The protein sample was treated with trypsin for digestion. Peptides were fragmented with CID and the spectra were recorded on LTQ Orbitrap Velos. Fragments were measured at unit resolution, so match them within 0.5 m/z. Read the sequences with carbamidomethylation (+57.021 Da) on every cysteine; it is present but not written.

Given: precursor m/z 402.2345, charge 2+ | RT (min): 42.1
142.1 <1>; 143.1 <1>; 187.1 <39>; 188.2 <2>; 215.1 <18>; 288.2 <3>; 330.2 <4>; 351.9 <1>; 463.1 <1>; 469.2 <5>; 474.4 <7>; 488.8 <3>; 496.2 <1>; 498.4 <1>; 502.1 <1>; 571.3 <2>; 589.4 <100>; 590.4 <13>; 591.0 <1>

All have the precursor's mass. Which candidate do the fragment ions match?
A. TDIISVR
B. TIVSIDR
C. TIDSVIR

Select C (TIDSVIR). A count of matched b and y ions gives 3 for A, 3 for B and 6 for C.

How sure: 95%
Fragment assignments:
187.1 → a2
215.1 → b2
288.2 → y2
330.2 → b3
474.4 → y4
571.3 → y5-H2O
589.4 → y5
590.4 → y5 M+1